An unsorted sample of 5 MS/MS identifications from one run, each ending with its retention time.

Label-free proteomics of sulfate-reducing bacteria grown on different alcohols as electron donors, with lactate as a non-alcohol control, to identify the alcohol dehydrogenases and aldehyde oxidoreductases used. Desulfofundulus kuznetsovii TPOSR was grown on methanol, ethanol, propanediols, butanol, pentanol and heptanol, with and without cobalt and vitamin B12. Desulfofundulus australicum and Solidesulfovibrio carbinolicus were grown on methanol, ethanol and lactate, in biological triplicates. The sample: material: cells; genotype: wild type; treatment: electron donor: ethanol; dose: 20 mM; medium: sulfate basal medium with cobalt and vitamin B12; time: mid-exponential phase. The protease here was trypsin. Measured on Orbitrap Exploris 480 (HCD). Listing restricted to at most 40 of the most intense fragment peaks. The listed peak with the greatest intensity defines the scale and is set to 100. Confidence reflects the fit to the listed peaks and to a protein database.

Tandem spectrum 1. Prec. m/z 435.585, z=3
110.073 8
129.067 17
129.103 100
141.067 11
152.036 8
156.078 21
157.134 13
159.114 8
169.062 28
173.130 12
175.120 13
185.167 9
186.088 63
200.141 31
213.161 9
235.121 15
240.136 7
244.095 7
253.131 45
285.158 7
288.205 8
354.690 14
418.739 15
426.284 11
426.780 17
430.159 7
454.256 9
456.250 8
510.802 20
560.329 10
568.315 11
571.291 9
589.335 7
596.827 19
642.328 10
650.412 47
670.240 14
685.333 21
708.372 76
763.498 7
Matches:
  GQVLAKPGSITPH - 99%
Ions assigned:
y7 708.372
b2 186.088
y2 253.131
internal-AK 200.141
b2-NH3 169.062
y1 156.078
y10 2+ 510.802
y2-H2O 235.121
y8 2+ 418.739
y7 2+ 354.690
y11 2+ 560.329
internal-VL 213.161
y9 2+ 454.256
internal-VL-CO 185.167
immonium H 110.073
internal-PGSIT 456.250
b3 285.158
RT (min): 12.7

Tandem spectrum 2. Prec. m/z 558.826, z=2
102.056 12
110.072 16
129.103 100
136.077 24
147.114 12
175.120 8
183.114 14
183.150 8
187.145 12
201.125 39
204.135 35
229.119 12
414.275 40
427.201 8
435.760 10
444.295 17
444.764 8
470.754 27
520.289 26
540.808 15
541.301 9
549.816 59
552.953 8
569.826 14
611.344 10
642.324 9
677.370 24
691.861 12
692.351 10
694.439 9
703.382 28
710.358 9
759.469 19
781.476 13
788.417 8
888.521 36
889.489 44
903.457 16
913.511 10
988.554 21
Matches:
  KVGGFVDPLGK - 99%
Ions assigned:
y1-H2O 129.103
prec-H2O 2+ 549.816
y9 889.489
y4 414.275
y2 204.135
b7 703.382
y10 988.554
y1 147.114
y6-NH3 611.344
b9 913.511
RT (min): 22.0

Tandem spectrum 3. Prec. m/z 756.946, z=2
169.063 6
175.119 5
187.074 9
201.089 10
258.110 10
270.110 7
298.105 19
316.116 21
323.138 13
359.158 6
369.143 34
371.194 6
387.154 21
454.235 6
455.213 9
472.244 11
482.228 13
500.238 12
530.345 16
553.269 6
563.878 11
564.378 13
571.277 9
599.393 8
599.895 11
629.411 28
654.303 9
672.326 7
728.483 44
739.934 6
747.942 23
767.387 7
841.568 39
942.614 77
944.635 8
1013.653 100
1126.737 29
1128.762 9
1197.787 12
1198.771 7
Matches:
  EGEALATLVVNKLR - 99%
Ions assigned:
y9 1013.653
y8 942.614
y6 728.483
y7 841.568
b4-H2O 369.143
y10 1126.737
y5 629.411
prec-H2O 2+ 747.942
b3 316.116
b4 387.154
b3-H2O 298.105
y4 530.345
y10 2+ iso1 564.378
b5-H2O 482.228
b5 500.238
y11 1197.787
a5 472.244
y10 2+ 563.878
y11 2+ iso1 599.895
internal-EA 201.089
internal-GEA 258.110
b2 187.074
b6 571.277
y11 2+ 599.393
b7 672.326
a4 359.158
b6-H2O 553.269
b2-H2O 169.063
internal-GEAL 371.194
y1 175.119
RT (min): 53.0

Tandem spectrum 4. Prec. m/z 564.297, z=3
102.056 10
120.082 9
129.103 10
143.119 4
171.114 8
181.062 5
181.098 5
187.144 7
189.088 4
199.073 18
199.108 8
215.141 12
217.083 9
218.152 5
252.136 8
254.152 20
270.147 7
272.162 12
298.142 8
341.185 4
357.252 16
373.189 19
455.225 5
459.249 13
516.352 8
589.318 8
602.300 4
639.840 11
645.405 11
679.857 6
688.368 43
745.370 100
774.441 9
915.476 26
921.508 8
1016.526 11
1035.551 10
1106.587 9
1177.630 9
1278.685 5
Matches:
  ESVPTAANFEEGLKAK - 99%
Ions assigned:
y13 2+ 688.368
b2-H2O 199.073
y13 3+ 459.249
y6 645.405
y12 2+ 639.840
y9 1035.551
y1-H2O 129.103
a1 102.056
y11 1177.630
y7 774.441
immonium F 120.082
b2 217.083
y10 1106.587
y5 516.352
y8 921.508
y11 2+ 589.318
internal-PTA-H2O 252.136
b3-H2O 298.142
internal-PTA 270.147
y13-NH3 2+ 679.857
y12 1278.685
internal-PTAAN 455.225
y2 218.152
internal-PTAA 341.185
internal-PTAANF 602.300
a2 189.088
RT (min): 23.8

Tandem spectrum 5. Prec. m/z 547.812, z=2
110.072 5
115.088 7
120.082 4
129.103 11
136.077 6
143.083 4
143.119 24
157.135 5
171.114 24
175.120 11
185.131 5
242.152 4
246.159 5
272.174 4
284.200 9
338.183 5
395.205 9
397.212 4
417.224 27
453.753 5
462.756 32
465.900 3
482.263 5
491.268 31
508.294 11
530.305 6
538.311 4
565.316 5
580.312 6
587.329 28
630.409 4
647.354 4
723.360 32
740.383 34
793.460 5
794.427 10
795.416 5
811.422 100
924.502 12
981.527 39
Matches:
  IGIAH[+15.9949]GLGNAR - 90%
Ions assigned:
y8 811.422
y10 981.527
y7 740.383
y7-NH3 723.360
y9 2+ 462.756
y10 2+ 491.268
y6 587.329
y4 417.224
b2 171.114
a2 143.119
y9 924.502
y1 175.120
b5 508.294
b3 284.200
internal-GIAH[+15.9949] 395.205
y5 530.305
immonium H 110.072
b6 565.316
internal-IAH[+15.9949] 338.183
internal-IA 185.131
y2 246.159
internal-IA-CO 157.135
internal-GIA 242.152
RT (min): 18.8